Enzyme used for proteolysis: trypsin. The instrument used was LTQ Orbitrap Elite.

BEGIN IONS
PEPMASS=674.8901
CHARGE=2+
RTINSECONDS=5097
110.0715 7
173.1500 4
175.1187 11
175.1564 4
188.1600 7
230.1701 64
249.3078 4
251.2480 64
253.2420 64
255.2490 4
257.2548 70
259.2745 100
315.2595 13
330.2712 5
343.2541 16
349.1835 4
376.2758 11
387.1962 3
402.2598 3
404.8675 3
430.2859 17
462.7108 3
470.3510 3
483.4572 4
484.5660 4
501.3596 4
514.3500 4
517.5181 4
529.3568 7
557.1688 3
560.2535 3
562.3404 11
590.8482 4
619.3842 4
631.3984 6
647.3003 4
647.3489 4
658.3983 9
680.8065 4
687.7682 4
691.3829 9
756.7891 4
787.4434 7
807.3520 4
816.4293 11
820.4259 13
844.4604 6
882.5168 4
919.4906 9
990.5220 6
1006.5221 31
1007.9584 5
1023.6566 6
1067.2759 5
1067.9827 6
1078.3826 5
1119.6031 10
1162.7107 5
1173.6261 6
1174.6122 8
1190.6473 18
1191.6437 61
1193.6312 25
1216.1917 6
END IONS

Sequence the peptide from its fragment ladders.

Precursor neutral mass is 1347.766 Da (m/z 674.8901, charge state 2+).

Reading the y ions from the C-terminus, with water plus a proton (19.018) as the start:
y1 376.2758: +357.2580 = K(+229.16)
y ion 562.3404: +186.0646 = perhaps W, or A + D, or E + G (order unknown)
y ion 691.3829: +129.0425 = E
y ion 820.4259: +129.0430 = E
y ion 919.4906: +99.0647 = V
y ion 1006.5221: +87.0315 = S
From the last y ion to the whole peptide (MH+): 342.25 = L/I with the terminal +229.16

We read the b series from the N-terminus, starting from a proton (1.007):
b1 343.2541: +342.2468 = L/I with the terminal +229.16
b2 430.2859: +87.0318 = S
b3 529.3568: +99.0709 = V
b4 658.3983: +129.0415 = E
b5 787.4434: +129.0451 = E
b6 844.4604: +57.0170 = G
Delta (MH+ - H2O - last b): 486.30 = perhaps E + K(+229.16) (order unknown)

The complement of y 376.2758 lies 129.04 from b 844.4604: E

The peptide matched here is (+229.16)-ISVEEGEK(+229.16); its mass is calculated as 1347.765 Da. The mass differences alone cannot distinguish L from I.

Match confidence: 99%
Labelled peaks:
376.2758,y1
562.3404,y3
691.3829,y4
820.4259,y5
919.4906,y6
1006.5221,y7
343.2541,b1
430.2859,b2
529.3568,b3
658.3983,b4
787.4434,b5
844.4604,b6
315.2595,a1
501.3596,a3
230.1701,intact tag